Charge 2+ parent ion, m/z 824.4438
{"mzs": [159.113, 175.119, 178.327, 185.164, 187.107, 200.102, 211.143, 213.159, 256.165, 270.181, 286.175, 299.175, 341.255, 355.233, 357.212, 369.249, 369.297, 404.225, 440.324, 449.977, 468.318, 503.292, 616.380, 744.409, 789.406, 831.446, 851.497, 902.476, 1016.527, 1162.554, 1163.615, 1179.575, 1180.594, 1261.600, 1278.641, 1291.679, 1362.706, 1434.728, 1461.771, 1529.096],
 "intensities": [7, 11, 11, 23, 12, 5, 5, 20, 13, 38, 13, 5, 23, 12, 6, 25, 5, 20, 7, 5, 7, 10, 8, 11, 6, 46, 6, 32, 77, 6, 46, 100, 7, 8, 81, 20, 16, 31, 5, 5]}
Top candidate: SVVAQFNASQLVTQR
Reliability: 0.99
Modified residues: none | Formula: C71H118N22O23 | Mass error: -0.6 ppm | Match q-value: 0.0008
Peak identities: a2 (159.113) | y1 (175.119) | b2 (187.107) | b3 (286.175) | b4 (357.212) | y3 (404.225) | y4 (503.292) | y5 (616.380) | y10 (1163.615) | y11 (1291.679) | y12 (1362.706) | y13 (1461.771)
Likely co-fragmented peptide: IVGVVYNASNNELVR/2 at m/z 823.94, with b2 (213.159) | b3 (270.181) | b4 (369.249) | b5 (468.318) | y10 (1179.575) | y11 (1278.641) | y13 (1434.728)

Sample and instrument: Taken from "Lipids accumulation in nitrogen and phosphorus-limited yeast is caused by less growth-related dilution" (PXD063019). The study covers Yarrowia lipolytica and Rhodotorula toruloides. Protein digestion was performed with trypsin. Fragmentation mode: HCD.